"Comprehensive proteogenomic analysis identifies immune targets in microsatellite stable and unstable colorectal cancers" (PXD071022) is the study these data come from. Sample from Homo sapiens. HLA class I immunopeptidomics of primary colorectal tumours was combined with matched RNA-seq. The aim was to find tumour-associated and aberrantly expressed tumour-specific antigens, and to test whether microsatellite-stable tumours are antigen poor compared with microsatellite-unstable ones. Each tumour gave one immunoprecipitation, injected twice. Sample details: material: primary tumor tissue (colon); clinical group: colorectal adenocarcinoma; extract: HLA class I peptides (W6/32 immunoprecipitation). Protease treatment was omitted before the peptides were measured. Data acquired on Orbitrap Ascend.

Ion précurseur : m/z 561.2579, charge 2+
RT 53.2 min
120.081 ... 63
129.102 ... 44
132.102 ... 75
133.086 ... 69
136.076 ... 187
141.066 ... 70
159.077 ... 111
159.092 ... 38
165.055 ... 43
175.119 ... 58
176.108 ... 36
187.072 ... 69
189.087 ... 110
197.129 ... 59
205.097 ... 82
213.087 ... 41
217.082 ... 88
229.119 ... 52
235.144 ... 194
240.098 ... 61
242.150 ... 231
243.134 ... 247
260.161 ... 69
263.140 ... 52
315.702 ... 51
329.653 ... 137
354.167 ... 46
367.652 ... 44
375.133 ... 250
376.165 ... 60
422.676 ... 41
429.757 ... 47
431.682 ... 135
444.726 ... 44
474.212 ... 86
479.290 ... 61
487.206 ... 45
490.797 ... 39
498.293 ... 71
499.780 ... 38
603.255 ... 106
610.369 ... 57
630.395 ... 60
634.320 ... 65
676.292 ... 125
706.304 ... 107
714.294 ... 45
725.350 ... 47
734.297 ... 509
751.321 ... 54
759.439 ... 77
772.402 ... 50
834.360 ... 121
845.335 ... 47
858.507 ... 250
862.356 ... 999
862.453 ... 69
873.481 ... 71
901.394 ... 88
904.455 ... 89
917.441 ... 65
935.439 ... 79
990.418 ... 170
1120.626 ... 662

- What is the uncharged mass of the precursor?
  1120.501 Da, the result of (m/z minus 1.00728) times 2.

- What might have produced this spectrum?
  GEMREMQQL
Estimated probability: 0.99

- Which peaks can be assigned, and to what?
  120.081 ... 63 [n/a]
129.102 ... 44 [n/a]
132.102 ... 75 [y1]
133.086 ... 69 [n/a]
136.076 ... 187 [n/a]
141.066 ... 70 [n/a]
159.077 ... 111 [a2]
159.092 ... 38 [n/a]
165.055 ... 43 [n/a]
175.119 ... 58 [n/a]
176.108 ... 36 [n/a]
187.072 ... 69 [b2]
189.087 ... 110 [n/a]
197.129 ... 59 [n/a]
205.097 ... 82 [n/a]
213.087 ... 41 [n/a]
217.082 ... 88 [n/a]
229.119 ... 52 [n/a]
235.144 ... 194 [n/a]
240.098 ... 61 [n/a]
242.150 ... 231 [y2-H2O]
243.134 ... 247 [y2-NH3]
260.161 ... 69 [y2]
263.140 ... 52 [n/a]
315.702 ... 51 [n/a]
329.653 ... 137 [n/a]
354.167 ... 46 [n/a]
367.652 ... 44 [b6^2]
375.133 ... 250 [n/a]
376.165 ... 60 [n/a]
422.676 ... 41 [b7-H2O^2]
429.757 ... 47 [n/a]
431.682 ... 135 [b7^2]
444.726 ... 44 [n/a]
474.212 ... 86 [b4]
479.290 ... 61 [n/a]
487.206 ... 45 [n/a]
490.797 ... 39 [n/a]
498.293 ... 71 [n/a]
499.780 ... 38 [n/a]
603.255 ... 106 [b5]
610.369 ... 57 [n/a]
630.395 ... 60 [n/a]
634.320 ... 65 [n/a]
676.292 ... 125 [n/a]
706.304 ... 107 [a6]
714.294 ... 45 [n/a]
725.350 ... 47 [n/a]
734.297 ... 509 [b6]
751.321 ... 54 [n/a]
759.439 ... 77 [n/a]
772.402 ... 50 [n/a]
834.360 ... 121 [a7]
845.335 ... 47 [b7-NH3]
858.507 ... 250 [n/a]
862.356 ... 999 [b7]
862.453 ... 69 [n/a]
873.481 ... 71 [n/a]
901.394 ... 88 [n/a]
904.455 ... 89 [n/a]
917.441 ... 65 [y7-H2O]
935.439 ... 79 [y7]
990.418 ... 170 [b8]
1120.626 ... 662 [n/a]

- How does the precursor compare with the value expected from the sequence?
  The theoretical m/z is 561.2575, which gives an error of +0.7 ppm.

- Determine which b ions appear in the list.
  b2, b4, b5, b6, b7 and b8.

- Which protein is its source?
  Structural maintenance of chromosomes protein 3 (SMC3, Q9UQE7), residues 1107 to 1115.

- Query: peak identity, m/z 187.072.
  The ion b2 accounts for m/z 187.072: the first 2 residues (GE), charge 1+.